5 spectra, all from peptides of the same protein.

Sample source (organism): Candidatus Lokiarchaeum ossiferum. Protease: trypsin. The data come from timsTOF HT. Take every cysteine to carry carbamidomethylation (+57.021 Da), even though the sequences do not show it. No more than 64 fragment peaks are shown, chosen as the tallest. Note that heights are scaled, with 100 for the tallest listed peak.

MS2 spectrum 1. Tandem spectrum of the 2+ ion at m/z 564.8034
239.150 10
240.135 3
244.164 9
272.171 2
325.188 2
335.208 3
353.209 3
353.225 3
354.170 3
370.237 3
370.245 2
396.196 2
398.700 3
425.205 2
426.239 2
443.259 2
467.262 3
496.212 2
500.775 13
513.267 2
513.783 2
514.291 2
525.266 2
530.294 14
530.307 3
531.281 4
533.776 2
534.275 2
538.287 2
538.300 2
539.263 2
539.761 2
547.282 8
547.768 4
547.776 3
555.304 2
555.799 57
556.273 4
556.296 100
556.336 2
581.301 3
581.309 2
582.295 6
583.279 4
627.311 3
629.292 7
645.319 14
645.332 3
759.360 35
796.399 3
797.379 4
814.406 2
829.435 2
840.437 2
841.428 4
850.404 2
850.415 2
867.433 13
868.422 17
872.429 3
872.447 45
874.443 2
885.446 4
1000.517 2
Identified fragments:
y2 +PK: 244.164
y4 +QA: 443.259
y5 +S: 530.294
y6 +D: 645.319
y7 +N: 759.360
y8 +L: 872.447
y9²⁺ +K: 500.775
b3 +QKL: 370.245
b7: 814.406
b8 +A: 885.446
y4-NH3: 426.239
y5-NH3: 513.267
y6-H2O: 627.311
b2-H2O: 239.150
b2-NH3: 240.135
b4-NH3: 467.262
b5-H2O: 581.301
b5-NH3: 582.295
b7-H2O: 796.399
b7-NH3: 797.379
b7-H2O²⁺: 398.700
b8-H2O: 867.433
b8-NH3: 868.422
precursor-H2O²⁺: 555.799
precursor-NH3²⁺: 556.296
Peptide: QKLNDSQAPK (99%)

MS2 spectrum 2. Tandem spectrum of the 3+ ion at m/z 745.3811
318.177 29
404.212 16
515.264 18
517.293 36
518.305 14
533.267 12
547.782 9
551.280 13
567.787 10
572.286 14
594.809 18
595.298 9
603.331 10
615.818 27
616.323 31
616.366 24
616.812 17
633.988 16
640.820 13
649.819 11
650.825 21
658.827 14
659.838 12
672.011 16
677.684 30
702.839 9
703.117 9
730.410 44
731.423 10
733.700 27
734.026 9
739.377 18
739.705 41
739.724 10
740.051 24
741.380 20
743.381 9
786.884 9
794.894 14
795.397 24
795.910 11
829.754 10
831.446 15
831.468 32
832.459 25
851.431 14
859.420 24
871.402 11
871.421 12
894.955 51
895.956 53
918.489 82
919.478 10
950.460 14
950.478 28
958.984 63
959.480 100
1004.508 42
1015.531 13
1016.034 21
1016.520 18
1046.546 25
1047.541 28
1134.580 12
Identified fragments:
y4: 404.212
y5 +L: 517.293
y6 +V: 616.366
y7 +N: 730.410
y8 +T: 831.446
y9 +S: 918.489
y10 +Q: 1046.546
y12²⁺ +PS: 615.818
y15²⁺ +KDD: 794.894
y16²⁺ +L: 851.431
y17²⁺ +S: 894.955
y18²⁺ +Q: 958.984
y19²⁺ +I: 1015.531
b3 +GFI: 318.177
b5 +QS: 533.267
b9: 1004.508
b10²⁺ +P: 551.280
b11²⁺ +S: 594.809
b12²⁺ +Q: 658.827
b16²⁺: 859.420
y18-NH3²⁺: 950.460
b5-H2O: 515.264
b12-H2O²⁺: 649.819
precursor-H2O³⁺: 739.377
precursor-NH3³⁺: 739.705
y12²⁺ 13C: 616.323
y15²⁺ 13C: 795.397
y18²⁺ 13C: 959.480
y19²⁺ 13C: 1016.034
y10 13C: 1047.541
Peptide: GFIQSLKDDPSQSTNVLGEAK (99%)

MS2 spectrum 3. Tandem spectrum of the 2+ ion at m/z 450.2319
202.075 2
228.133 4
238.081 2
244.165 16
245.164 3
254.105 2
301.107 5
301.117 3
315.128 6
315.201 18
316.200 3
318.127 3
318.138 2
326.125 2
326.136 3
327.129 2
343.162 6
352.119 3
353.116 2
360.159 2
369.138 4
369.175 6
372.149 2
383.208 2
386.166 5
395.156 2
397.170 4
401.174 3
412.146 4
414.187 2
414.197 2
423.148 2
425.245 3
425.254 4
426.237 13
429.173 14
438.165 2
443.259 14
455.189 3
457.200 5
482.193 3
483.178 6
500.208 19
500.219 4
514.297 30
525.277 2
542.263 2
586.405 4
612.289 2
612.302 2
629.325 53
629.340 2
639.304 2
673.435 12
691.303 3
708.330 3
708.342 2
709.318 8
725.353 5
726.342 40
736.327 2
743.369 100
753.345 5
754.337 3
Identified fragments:
y2 +PK: 244.165
y3 +A: 315.201
y4 +Q: 443.259
y5 +A: 514.297
y6 +D: 629.325
y7 +N: 743.369
b3 +(carb)-LND: 386.166
b4 +A: 457.200
b7 +QAP: 753.345
y4-NH3: 426.237
y6-NH3: 612.302
y7-H2O: 725.353
y7-NH3: 726.342
b3-NH3: 369.138
b7-NH3: 736.327
DAQ internal: 315.128
NDAQ internal: 429.173
Peptide: (carb)-LNDAQAPK (85%)

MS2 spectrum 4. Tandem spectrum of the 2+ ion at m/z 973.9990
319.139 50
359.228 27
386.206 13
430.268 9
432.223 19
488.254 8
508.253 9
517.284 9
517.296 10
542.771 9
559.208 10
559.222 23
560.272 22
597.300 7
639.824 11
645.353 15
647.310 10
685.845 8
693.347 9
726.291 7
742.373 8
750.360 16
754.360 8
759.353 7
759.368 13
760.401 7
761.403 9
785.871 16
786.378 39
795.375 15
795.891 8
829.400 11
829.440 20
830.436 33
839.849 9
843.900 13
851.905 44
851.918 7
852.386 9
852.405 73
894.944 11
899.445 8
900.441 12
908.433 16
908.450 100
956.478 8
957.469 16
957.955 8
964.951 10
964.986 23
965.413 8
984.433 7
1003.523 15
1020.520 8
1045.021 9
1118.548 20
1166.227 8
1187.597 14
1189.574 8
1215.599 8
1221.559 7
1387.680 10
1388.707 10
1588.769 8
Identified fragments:
y3 +NLL: 359.228
y4 +A: 430.268
y5 +S: 517.296
y6 +Q: 645.353
y8 +PS: 829.440
y11 +KDD: 1187.597
y13 +SL: 1387.680
b3 +NGF: 319.139
b4 +I: 432.223
b5 +Q: 560.272
b6 +S: 647.310
b7 +L: 760.401
b9 +KD: 1003.523
b10 +D: 1118.548
b11 +P: 1215.599
b14²⁺ +SQS: 759.368
b15 +A: 1588.769
b16²⁺ +N: 851.905
b17²⁺ +L: 908.450
y13-NH3²⁺: 685.845
b14-H2O²⁺: 750.360
b15-H2O²⁺: 785.871
b15-NH3²⁺: 786.378
b17-H2O²⁺: 899.445
precursor-H2O²⁺: 964.986
SANL internal: 386.206
b16²⁺ 13C: 852.405
Peptide: NGFIQSLKDDPSQSANLL (99%)

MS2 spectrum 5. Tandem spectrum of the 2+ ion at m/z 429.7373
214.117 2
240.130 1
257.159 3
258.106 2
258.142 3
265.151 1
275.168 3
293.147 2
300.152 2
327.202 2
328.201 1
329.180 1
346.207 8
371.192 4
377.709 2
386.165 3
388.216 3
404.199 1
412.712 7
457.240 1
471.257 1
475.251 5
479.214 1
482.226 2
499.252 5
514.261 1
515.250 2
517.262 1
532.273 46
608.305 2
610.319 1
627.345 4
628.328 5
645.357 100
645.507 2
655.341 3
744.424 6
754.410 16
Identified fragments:
y2 +QK: 275.168
y3 +A: 346.207
y4 +E: 475.251
y5 +G: 532.273
y6 +L: 645.357
y7 +V: 744.424
b2 +NV: 214.117
b3 +L: 327.202
y2-H2O: 257.159
y2-NH3: 258.142
y3-NH3: 329.180
y4-H2O: 457.240
y5-H2O: 514.261
y5-NH3: 515.250
y6-H2O: 627.345
y6-NH3: 628.328
GEA internal: 258.106
LGEA internal: 371.192
GEAQ internal: 386.165
Peptide: NVLGEAQK (99%)

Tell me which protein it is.
Immunoglobulin G-binding protein A (spa, P38507, Staphylococcus aureus).

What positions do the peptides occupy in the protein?
NVLGEAQK (77-84), QKLNDSQAPK (83-92), GFIQSLKDDPSQSTNVLGEAK (124-144), NGFIQSLKDDPSQSANLL (181-198), LNDAQAPK (262-269).

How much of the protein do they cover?
Coverage by residue: 63 of 508 (12%).